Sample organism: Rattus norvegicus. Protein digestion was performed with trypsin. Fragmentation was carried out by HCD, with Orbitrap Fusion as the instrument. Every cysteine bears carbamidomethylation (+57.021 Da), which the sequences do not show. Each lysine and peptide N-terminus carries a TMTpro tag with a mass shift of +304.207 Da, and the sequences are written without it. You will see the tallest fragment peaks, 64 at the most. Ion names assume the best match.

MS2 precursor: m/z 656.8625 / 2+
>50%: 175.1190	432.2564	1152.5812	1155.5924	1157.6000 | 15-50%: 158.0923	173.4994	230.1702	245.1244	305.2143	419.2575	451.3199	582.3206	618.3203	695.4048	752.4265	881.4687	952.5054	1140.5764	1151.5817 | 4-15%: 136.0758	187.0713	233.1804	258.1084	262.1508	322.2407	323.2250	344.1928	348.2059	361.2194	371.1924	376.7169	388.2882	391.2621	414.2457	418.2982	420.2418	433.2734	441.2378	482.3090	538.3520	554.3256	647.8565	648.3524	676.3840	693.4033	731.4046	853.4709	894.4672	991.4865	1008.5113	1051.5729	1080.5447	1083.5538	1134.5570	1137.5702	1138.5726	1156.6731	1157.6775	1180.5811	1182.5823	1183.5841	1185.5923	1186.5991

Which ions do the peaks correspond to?
175.12 = y1+, 262.15 = y2+, 361.22 = y3+, 432.26 = y4+, 618.32 = y6+, 731.40 = y7+, 894.47 = y8+, 419.26 = b1+, 582.32 = b2+, 695.40 = b3+, 752.43 = b4+, 881.47 = b5+, 952.51 = b6+, 1051.57 = b7+, 158.09 = y1-NH3+, 245.12 = y2-NH3+, 344.19 = y3-NH3+, 414.25 = y4-H2O+, 391.26 = a1+, 554.33 = a2+, 853.47 = a5+, 647.86 = prec-H2O++, 648.35 = prec-NH3++, 258.11 = GEA internal, 371.19 = LGEA internal, 136.08 = imm(Y), 305.21 = tag ion

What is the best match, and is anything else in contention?
NYLGEAVSR - confident, 99%

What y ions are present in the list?
y1, y2, y3, y4, y6, y7 and y8.